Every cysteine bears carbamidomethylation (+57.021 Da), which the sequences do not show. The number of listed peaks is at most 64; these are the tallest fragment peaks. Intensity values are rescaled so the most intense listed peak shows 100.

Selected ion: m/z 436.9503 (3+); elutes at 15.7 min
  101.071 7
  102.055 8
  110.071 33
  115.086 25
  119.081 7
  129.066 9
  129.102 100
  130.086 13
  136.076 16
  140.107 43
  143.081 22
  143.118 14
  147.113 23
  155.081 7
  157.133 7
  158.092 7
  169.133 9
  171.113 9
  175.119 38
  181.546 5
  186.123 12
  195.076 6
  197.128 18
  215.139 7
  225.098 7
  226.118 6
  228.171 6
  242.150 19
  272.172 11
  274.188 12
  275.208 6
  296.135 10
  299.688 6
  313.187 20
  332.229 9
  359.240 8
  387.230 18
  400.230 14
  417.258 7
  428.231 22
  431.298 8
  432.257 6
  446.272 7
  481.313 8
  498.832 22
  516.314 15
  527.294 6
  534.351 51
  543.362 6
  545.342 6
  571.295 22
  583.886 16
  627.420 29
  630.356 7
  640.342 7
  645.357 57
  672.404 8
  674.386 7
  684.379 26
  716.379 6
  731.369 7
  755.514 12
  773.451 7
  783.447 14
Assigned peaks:
- 115.086: a2
- 129.102: y1-H2O
- 130.086: y1-NH3
- 143.081: b2
- 147.113: y1
- 242.150: b3
- 275.208: y2
- 313.187: b4
- 332.229: y3
- 431.298: y4
- 481.313: int(PVVGK)
- 498.832: y9 2+
- 534.351: y10 2+
- 583.886: y11 2+
- 627.420: y6
- 755.514: y7
Best candidate: AAVAGK[+56.0262]KPVVGKK
Match probability: 85%
Other contenders: anything else [15%]
Chemical formula: C60H109N17O15; Error: +0.1 ppm; Share of listed intensity explained: 39%; Bond coverage: 9 of 12; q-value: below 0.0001; Precursor neutral mass: 1307.829 Da

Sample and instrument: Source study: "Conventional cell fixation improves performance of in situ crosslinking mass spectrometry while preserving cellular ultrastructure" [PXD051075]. Species listed for the study: Escherichia coli and Homo sapiens. The study tests whether pre-fixing cells with 4% formaldehyde, optionally followed by Triton X-100 permeabilization, preserves cell structure and improves in situ protein labeling and crosslinking for crosslinking mass spectrometry. These runs are monovalent NHS-ester labeling experiments in A549 lung carcinoma cells, comparing live cells with formaldehyde-fixed and fixed plus permeabilized cells, to measure the percent of the proteome labeled. Protein digestion was performed with trypsin. These are HCD spectra acquired on Orbitrap Eclipse.